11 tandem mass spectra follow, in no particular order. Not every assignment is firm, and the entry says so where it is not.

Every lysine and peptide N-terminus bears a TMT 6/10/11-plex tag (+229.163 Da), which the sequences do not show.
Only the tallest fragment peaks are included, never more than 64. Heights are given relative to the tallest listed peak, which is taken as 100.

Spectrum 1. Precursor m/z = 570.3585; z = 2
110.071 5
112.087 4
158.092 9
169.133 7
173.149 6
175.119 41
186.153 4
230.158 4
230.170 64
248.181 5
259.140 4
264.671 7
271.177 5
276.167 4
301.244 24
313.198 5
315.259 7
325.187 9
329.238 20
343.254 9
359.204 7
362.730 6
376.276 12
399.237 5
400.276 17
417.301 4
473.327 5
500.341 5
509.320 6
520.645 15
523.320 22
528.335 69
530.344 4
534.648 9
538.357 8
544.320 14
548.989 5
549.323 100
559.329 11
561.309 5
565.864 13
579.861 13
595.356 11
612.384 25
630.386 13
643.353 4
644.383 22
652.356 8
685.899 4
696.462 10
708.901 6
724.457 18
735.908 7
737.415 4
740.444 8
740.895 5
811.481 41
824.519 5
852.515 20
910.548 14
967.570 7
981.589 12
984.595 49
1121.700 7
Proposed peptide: VAQPVQLR
Est. probability: 0.95
Runners-up: none in contention
Matched peaks: 175.119 = y1+, 612.384 = y5+, 740.444 = y6+, 811.481 = y7+, 329.238 = b1+, 400.276 = b2+, 528.335 = b3+, 724.457 = b5+, 852.515 = b6+, 158.092 = y1-NH3+, 271.177 = y2-NH3+, 399.237 = y3-NH3+, 595.356 = y5-NH3+, 301.244 = a1+, 500.341 = a3+, 696.462 = a5+, 824.519 = a6+, 325.187 = QPV internal, 112.087 = imm R-NH3, 230.170 = cleaved tag

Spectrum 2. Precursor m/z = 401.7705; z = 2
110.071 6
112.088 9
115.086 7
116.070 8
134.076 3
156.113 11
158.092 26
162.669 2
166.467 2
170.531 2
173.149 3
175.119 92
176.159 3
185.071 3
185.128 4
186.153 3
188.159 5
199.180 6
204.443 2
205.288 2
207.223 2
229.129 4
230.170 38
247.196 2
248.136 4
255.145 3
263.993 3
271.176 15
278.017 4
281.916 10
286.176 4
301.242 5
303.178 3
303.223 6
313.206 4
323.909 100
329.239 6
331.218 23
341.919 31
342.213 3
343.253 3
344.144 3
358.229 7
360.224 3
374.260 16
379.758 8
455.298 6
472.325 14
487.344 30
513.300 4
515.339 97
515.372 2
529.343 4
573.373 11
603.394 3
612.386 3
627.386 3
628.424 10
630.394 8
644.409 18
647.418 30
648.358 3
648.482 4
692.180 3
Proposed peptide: unidentified

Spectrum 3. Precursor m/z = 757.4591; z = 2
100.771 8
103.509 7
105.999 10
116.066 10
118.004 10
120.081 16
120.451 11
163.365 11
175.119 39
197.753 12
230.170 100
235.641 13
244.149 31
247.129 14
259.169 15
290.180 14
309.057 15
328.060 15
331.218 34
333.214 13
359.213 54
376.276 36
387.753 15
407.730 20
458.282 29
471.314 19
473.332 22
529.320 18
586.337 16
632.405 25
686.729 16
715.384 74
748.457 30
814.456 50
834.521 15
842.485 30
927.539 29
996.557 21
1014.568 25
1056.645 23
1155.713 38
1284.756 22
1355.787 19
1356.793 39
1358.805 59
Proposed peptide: EVAGEVLSVLLR
Est. probability: 0.95
Runners-up: none in contention
Matched peaks: 175.119 = y1+, 1056.645 = y10+, 1155.713 = y11+, 359.213 = b1+, 458.282 = b2+, 529.320 = b3+, 586.337 = b4+, 715.384 = b5+, 814.456 = b6+, 927.539 = b7+, 1014.568 = b8+, 996.557 = b8-H2O+, 331.218 = a1+, 748.457 = prec-H2O++, 230.170 = cleaved tag

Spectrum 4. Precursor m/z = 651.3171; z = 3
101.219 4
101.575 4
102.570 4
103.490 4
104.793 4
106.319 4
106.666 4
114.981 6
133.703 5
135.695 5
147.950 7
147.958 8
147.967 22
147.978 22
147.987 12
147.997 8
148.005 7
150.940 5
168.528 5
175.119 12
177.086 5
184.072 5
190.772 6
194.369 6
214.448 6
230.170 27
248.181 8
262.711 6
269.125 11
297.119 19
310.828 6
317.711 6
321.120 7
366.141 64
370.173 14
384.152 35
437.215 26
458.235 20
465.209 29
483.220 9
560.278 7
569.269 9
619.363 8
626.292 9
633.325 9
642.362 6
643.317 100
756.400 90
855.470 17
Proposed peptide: not identified

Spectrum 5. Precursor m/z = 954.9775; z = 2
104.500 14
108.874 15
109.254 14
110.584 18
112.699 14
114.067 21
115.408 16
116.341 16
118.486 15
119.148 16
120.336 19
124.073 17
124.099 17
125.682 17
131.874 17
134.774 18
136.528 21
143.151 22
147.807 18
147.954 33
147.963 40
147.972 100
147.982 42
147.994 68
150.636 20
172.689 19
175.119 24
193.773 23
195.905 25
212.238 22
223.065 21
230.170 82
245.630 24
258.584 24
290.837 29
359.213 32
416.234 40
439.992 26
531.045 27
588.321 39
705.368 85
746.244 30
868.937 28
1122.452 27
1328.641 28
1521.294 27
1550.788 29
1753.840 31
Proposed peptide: not identified

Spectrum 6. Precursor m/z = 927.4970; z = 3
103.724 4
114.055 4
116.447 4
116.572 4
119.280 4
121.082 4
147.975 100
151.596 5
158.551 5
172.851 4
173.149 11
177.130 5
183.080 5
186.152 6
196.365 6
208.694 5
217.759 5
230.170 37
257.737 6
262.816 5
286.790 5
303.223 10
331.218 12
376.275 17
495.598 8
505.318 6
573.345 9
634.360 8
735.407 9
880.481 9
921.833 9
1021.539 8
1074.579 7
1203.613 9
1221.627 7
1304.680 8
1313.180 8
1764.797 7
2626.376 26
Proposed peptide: TLEGVTNEKEAESQATEEK
Est. probability: 0.90
Runners-up: none in contention
Matched peaks: 376.275 = y1+, 505.318 = y2+, 634.360 = y3+, 735.407 = y4+, 1021.539 = y7+, 1221.627 = y9+, 331.218 = b1+, 573.345 = b3+, 880.481 = b12++, 1203.613 = y9-H2O+, 303.223 = a1+, 921.833 = prec-NH3+++, 230.170 = cleaved tag

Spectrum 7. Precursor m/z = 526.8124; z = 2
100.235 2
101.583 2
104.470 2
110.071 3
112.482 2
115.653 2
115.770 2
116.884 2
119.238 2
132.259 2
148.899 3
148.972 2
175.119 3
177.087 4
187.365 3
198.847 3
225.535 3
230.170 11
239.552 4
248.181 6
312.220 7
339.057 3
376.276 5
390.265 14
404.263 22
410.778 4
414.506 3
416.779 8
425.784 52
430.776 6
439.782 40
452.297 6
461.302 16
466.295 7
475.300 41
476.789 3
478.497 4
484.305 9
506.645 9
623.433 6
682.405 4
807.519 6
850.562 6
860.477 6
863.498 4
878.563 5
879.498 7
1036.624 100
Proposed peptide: not identified

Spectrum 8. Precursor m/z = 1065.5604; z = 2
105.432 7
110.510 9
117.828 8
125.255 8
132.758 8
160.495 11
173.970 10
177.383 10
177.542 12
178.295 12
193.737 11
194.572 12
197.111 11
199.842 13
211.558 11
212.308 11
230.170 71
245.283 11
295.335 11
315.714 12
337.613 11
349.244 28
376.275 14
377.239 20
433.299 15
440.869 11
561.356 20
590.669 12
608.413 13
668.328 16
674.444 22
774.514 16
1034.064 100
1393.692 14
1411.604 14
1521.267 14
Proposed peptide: FM[Oxidation]ETADSSTAAVLQGK
Est. probability: 0.85
Runners-up: anything else [0.15]
Matched peaks: 376.275 = y1+, 433.299 = y2+, 561.356 = y3+, 674.444 = y4+, 377.239 = b1+, 349.244 = a1+, 230.170 = cleaved tag

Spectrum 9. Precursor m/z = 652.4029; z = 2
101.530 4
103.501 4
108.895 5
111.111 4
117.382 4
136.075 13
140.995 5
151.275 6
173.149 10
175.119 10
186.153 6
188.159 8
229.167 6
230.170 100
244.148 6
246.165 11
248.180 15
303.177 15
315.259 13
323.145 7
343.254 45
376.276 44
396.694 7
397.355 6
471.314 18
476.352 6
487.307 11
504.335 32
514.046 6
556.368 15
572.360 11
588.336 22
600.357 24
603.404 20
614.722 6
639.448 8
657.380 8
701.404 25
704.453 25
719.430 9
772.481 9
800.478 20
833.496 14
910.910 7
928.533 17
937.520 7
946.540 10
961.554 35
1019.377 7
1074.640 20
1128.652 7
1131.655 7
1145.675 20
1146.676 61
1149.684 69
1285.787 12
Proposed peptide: LQETNLK
Est. probability: 0.65
Runners-up: anything else [0.35]
Matched peaks: 376.276 = y1+, 603.404 = y3+, 704.453 = y4+, 833.496 = y5+, 961.554 = y6+, 343.254 = b1+, 471.314 = b2+, 600.357 = b3+, 701.404 = b4+, 928.533 = b6+, 315.259 = a1+, 572.360 = a3+, 230.170 = cleaved tag

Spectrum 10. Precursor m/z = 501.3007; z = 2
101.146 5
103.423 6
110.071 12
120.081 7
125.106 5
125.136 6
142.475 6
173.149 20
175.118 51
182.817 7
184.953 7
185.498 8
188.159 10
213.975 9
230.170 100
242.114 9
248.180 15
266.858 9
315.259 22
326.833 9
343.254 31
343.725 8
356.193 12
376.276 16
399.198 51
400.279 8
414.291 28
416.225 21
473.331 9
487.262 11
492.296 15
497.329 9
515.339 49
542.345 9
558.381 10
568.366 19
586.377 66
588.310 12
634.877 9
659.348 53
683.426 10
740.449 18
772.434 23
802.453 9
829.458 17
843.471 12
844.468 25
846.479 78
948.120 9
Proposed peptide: LATAPGSR
Est. probability: 0.95
Runners-up: none in contention
Matched peaks: 175.118 = y1+, 416.225 = y4+, 487.262 = y5+, 588.310 = y6+, 659.348 = y7+, 343.254 = b1+, 414.291 = b2+, 515.339 = b3+, 586.377 = b4+, 683.426 = b5+, 740.449 = b6+, 399.198 = y4-NH3+, 497.329 = b3-H2O+, 568.366 = b4-H2O+, 315.259 = a1+, 558.381 = a4+, 492.296 = prec-H2O++, 242.114 = PGS internal, 230.170 = cleaved tag

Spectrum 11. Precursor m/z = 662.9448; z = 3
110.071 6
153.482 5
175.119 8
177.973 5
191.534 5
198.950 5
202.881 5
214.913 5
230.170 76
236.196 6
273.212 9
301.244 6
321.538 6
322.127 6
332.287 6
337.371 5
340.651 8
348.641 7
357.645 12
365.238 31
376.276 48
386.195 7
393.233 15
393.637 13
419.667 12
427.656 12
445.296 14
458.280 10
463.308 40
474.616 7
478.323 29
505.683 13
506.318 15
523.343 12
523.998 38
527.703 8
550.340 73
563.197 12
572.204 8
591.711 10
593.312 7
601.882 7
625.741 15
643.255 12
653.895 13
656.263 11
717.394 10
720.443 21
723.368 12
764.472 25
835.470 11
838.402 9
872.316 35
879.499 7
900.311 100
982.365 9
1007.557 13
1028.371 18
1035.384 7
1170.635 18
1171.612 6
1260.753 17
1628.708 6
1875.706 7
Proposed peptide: unidentified

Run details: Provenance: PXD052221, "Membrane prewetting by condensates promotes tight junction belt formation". Derived from Canis lupus familiaris. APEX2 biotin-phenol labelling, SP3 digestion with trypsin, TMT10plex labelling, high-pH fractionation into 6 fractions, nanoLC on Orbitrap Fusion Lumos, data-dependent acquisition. The proteins had been digested by trypsin. MS used: Orbitrap Fusion Lumos.